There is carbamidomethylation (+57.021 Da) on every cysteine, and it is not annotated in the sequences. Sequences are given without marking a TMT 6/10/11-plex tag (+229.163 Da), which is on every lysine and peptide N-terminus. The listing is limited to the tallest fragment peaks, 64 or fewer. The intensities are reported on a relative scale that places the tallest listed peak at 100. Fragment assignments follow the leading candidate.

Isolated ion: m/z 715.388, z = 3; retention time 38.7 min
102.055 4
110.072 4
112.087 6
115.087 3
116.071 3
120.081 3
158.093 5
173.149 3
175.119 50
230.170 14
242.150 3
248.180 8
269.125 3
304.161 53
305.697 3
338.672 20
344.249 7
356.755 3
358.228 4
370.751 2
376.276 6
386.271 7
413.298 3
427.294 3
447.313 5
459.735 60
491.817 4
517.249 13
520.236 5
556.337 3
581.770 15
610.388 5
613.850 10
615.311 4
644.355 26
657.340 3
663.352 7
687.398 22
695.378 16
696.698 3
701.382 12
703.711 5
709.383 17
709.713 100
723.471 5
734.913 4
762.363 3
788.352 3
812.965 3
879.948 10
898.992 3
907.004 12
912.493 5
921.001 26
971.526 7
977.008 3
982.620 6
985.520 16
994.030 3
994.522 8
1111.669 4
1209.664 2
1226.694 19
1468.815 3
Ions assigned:
175.119 → y_1
304.161 → y_2
520.236 → y_4
338.672 → y_5^2
459.735 → y_7^2
517.249 → y_8^2
581.770 → y_9^2
879.948 → y_14^2
386.271 → b_1
370.751 → b_4^2
427.294 → b_5^2
982.620 → b_6
491.817 → b_6^2
1111.669 → b_7
556.337 → b_7^2
1226.694 → b_8
613.850 → b_8^2
1468.815 → b_10
734.913 → b_10^2
812.965 → b_11^2
921.001 → b_13^2
985.520 → b_14^2
158.093 → y_1-NH3
788.352 → y_6-NH3
610.388 → b_3-NH3
305.697 → b_3-NH3^2
723.471 → b_4-NH3
1209.664 → b_8-NH3
912.493 → b_13-NH3^2
977.008 → b_14-NH3^2
709.383 → parent-H2O^3
709.713 → parent-NH3^3
242.150 → internal IQ
102.055 → imm(E)
112.087 → imm(R-NH3)
230.170 → whole tag
Candidate: RIQLLEEDLERSEER (high)
Modifications: only the fixed ones
Calculated monoisotopic mass: 2143.1436 Da
Explained intensity: 73%
Bond coverage: 10 of 14
Precursor neutral mass: 2143.142 Da

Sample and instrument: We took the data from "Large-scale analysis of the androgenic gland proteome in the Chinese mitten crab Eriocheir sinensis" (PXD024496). The analysed material came from Eriocheir sinensis. Protease used: trypsin. Instrument and fragmentation method: Q Exactive HF, HCD.